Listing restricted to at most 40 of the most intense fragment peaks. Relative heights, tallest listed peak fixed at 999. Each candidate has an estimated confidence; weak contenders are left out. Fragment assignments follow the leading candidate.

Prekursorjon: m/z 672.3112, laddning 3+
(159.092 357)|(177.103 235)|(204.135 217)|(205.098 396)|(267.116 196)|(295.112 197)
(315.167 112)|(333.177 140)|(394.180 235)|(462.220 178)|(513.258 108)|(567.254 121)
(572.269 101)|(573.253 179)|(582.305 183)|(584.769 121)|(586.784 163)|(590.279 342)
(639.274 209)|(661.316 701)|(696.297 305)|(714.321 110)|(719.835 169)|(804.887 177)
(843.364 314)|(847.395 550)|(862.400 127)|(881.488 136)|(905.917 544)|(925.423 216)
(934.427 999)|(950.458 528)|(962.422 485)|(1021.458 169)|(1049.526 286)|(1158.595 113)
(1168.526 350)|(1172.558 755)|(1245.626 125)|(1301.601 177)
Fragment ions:
- 159.092: immonium W
- 177.103: a2
- 204.135: y2
- 205.098: b2
- 315.167: y3-H2O
- 333.177: y3
- 462.220: y4
- 572.269: y5-H2O
- 573.253: y5-NH3
- 584.769: b11++
- 586.784: y10++
- 590.279: y5
- 661.316: y6
- 714.321: b7
- 719.835: y12++
- 804.887: y14++
- 843.364: b8
- 847.395: y7
- 862.400: y15++
- 905.917: y16++
- 925.423: y17-H2O++
- 934.427: y17++
- 962.422: y8
- 1168.526: b11
- 1172.558: y10
- 1301.601: y11
Best candidate: FGSDGLHEPLDWAQEEGK
Probability correct: 0.99
Other contenders: nothing close
Modifications: none; Precursor error: +2.4 ppm; Intensity explained: 74%; Precursor neutral mass: 2013.912 Da

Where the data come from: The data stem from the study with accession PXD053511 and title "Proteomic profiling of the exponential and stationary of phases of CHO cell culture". Species: Cricetulus griseus. Sample details: strain: CHO-K1GS (non-antibody producing); material: cell pellet; medium: CD FortiCHO with 4 mM L-glutamine; treatment: cycloheximide before harvest; dose: 100 µg/ml for 5 min; time: 96 h (exponential phase). Protease used: trypsin. The instrument in this experiment was Orbitrap Eclipse; ions were fragmented by HCD.